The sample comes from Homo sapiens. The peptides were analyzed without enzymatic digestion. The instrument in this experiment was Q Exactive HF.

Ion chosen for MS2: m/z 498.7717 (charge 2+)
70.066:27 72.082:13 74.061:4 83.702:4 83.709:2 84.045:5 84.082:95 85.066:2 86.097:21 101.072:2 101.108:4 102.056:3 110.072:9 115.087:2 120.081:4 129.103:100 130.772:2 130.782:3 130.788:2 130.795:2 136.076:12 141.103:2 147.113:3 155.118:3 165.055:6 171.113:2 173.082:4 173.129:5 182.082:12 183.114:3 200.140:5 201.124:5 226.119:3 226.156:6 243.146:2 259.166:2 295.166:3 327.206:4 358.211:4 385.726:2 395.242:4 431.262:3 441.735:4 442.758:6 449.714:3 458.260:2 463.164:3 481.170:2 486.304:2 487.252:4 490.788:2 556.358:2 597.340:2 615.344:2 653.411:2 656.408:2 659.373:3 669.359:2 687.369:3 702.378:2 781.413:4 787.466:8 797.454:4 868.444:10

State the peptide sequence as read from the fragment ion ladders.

The 2+ precursor at m/z 498.7717 corresponds to a neutral mass of 995.529 Da.

In the y series, reading runs from the C-terminus and begins at water plus a proton (19.018):
y1 182.082: +163.064 = Y
y2 295.166: +113.084 = L/I
y(n) 781.413: +486.247 = a gap (residues unknown)
y(n) 868.444: +87.031 = S
From the last y ion up to MH+: 128.09 = K

b fragments, read from the N-terminus, starting with one proton (1.007):
b(n) 358.211: +357.204 = a gap (residues unknown)
b(n) 486.304: +128.093 = K
b(n) 615.344: +129.040 = E
b(n) 702.378: +87.034 = S
From the last b ion to the whole peptide (MH+, less water): 276.15 = tentatively L/I + Y, order unknown

From b 358.211, y 781.413 and the neutral mass: 142.08 = maybe A + A

From these steps alone: KS[142.08]KESLY. Mass does not tell L from I, so L stands for either.

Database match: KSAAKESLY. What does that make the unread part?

The gap of 142.08 is AA, calculated 142.074.
Peptide mass: 995.529 Da (calculated).

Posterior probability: 98%
Matched peaks: 182.082 = y1 | 295.166 = y2 | 781.413 = y7 | 868.444 = y8 | 358.211 = b4 | 486.304 = b5 | 615.344 = b6 | 702.378 = b7 | 597.340 = b6-H2O | 797.454 = b8-H2O | 101.108 = a1 | 84.045 = imm(E-H2O) | 84.082 = imm(K-NH3) | 86.097 = imm(L/I) | 102.056 = imm(E) | 136.076 = imm(Y)